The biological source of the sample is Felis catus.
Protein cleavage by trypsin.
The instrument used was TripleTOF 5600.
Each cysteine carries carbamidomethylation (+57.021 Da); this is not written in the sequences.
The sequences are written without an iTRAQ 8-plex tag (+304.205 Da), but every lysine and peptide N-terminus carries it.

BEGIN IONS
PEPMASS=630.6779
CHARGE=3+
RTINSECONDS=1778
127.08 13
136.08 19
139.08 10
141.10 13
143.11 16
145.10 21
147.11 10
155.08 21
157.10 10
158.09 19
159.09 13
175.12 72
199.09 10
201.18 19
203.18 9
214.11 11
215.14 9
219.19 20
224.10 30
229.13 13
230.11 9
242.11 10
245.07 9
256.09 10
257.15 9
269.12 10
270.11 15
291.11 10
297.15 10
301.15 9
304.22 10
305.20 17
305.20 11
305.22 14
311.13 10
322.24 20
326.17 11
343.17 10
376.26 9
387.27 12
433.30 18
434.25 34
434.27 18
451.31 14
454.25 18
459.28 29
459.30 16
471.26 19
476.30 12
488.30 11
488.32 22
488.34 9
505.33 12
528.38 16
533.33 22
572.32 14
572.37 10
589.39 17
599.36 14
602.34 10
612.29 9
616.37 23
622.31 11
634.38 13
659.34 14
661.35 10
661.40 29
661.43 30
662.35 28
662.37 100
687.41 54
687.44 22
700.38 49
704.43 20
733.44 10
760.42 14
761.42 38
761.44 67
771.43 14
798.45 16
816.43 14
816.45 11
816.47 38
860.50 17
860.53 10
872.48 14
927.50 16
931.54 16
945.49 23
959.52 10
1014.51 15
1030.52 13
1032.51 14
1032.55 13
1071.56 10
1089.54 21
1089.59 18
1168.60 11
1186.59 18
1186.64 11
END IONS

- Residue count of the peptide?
  The peptide is 16 residues long.

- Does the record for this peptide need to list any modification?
  None to report.

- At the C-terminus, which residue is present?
  Arginine, R.

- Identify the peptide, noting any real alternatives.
  EVEVVASTAAGTPAQR, probability 99%

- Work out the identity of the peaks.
  y1 (175.12), internal-AGT (230.11), internal-PAQ (297.15), internal-TAAG (301.15), b1 (434.25), y4-NH3 (454.25), y4 (471.26), a2 (505.33), b2 (533.33), y5 (572.32), a3 (634.38), b3 (662.37), y7 (700.38), a4 (733.44), b4 (761.44), b5 (860.50), b6 (931.54), y11 (1030.52)

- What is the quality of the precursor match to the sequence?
  With a calculated m/z of 630.6793, the error comes to -2.2 ppm.

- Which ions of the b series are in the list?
  b1, b2, b3, b4, b5 and b6.

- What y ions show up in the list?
  y1, y4, y5, y7 and y11.